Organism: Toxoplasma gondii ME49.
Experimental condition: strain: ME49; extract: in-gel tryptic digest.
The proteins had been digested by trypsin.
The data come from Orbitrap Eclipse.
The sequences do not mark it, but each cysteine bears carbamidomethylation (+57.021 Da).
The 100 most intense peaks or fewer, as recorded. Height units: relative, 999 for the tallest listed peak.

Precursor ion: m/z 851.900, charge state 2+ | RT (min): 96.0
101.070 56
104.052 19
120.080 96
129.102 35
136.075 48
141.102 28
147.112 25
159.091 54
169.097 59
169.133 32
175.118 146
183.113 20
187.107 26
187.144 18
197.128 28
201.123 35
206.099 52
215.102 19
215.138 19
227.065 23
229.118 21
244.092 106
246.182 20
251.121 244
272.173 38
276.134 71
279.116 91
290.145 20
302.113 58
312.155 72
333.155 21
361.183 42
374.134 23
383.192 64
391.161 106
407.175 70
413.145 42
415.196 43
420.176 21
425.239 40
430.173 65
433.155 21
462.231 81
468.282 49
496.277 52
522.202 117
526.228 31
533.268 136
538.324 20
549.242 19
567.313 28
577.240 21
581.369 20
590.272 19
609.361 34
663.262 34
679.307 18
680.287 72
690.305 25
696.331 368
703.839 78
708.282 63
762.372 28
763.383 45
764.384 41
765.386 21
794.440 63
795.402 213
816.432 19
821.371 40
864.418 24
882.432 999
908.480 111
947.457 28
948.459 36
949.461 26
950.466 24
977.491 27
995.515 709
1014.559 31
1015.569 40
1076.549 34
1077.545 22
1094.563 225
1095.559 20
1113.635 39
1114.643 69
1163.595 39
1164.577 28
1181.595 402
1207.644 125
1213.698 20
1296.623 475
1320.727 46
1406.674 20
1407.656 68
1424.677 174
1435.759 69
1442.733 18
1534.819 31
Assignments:
* 175.118 = y1
* 290.145 = y2
* 361.183 = y3
* 462.231 = y4
* 533.268 = y5
* 696.331 = y6
* 795.402 = y7
* 882.432 = y8
* 995.515 = y9
* 1181.595 = y10
* 1296.623 = y11
* 1424.677 = y12
* 279.116 = b2
* 407.175 = b3
* 522.202 = b4
* 708.282 = b5
* 821.371 = b6
* 679.307 = y6-NH3
* 864.418 = y8-H2O
* 1163.595 = y10-H2O
* 1164.577 = y10-NH3
* 1406.674 = y12-H2O
* 1407.656 = y12-NH3
* 703.839 = y12-H2O++
* 251.121 = a2
* 680.287 = a5
* 169.097 = int SV-H2O
* 183.113 = int LS-H2O
* 187.107 = int SV
* 201.123 = int LS
* 244.092 = int QD
* 276.134 = int FQ
* 302.113 = int DW
* 391.161 = int FQD
* 415.196 = int DWL
* 430.173 = int QDW
* 577.240 = int FQDW
* 101.070 = imm Q
* 104.052 = imm M
* 120.080 = imm F
* 136.075 = imm Y
* 159.091 = imm W
First choice: MFQDWLSVYATADR (confident, 99%)
Modified residues: none; Matched intensity: 71%; Cleavages seen: 12 of 13; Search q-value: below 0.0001; Protein: Nuclear factor NF7 (TGME49_248810, S8ES02); Species: Toxoplasma gondii; Measured neutral mass: 1701.785 Da